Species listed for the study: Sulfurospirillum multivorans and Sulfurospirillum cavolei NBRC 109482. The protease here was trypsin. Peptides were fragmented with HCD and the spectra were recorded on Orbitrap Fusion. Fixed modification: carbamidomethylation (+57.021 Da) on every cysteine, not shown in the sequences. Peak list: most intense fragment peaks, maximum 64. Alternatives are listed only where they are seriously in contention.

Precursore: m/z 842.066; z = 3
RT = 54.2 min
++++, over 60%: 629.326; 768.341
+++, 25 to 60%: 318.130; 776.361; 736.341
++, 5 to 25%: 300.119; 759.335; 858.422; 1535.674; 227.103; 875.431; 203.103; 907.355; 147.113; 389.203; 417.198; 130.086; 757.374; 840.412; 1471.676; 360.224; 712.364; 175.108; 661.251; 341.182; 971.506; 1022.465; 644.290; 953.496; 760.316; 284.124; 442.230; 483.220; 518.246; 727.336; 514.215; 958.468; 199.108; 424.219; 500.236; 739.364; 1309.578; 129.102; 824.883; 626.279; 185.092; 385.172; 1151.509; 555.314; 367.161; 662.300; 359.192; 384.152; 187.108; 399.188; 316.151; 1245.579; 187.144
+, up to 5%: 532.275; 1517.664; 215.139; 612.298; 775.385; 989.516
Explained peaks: 147.113 = y1 +K; 360.224 = y3 +NV; 532.275 = y5 +GD; 629.326 = y6 +P; 776.361 = y7 +M(ox); 875.431 = y8 +V; 1022.465 = y9 +M(ox); 1151.509 = y10 +E; 1309.578 = y12 +GT; 1535.674 = y14 +PE; 768.341 = y14^2+; 824.883 = y15^2+ +L; 203.103 = b2 +TT; 318.130 = b3 +D; 417.198 = b4 +V; 518.246 = b5 +T; 662.300 = b7 +GS; 775.385 = b8 +I; 989.516 = b10 +TL; 129.102 = y1-18; 130.086 = y1-17; 612.298 = y6-17; 712.364 = y7-64; 759.335 = y7-17; 958.468 = y9-64; 1245.579 = y12-64; 1471.676 = y14-64; 1517.664 = y14-18; 736.341 = y14-64^2+; 185.092 = b2-18; 300.119 = b3-18; 399.188 = b4-18; 500.236 = b5-18; 644.290 = b7-18; 757.374 = b8-18; 858.422 = b9-18; 971.506 = b10-18; 175.108 = a2; 389.203 = a4; 187.144 = int IT-28; 199.108 = int PE-28; 215.139 = int IT; 227.103 = int PE; 284.124 = int PEG; 316.151 = int TDV; 359.192 = int TGSI; 384.152 = int PGDN; 385.172 = int PEGT; 483.220 = int PGDNV; 514.215 = int PEGTE; 661.251 = int PEGTEM(ox)
Interpretation: TTDVTGSITLPEGTEM(ox)VM(ox)PGDNVK
Certainty: firm, 99%
Modified residues: oxidation on M16 and oxidation on M18; Calculated mass: 2523.1720 Da; Share of listed intensity explained: 86%; Bond coverage: 17 of 23; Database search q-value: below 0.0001; From protein: Elongation factor Tu (tuf, A0AA86DX87); Observed mass: 2523.176 Da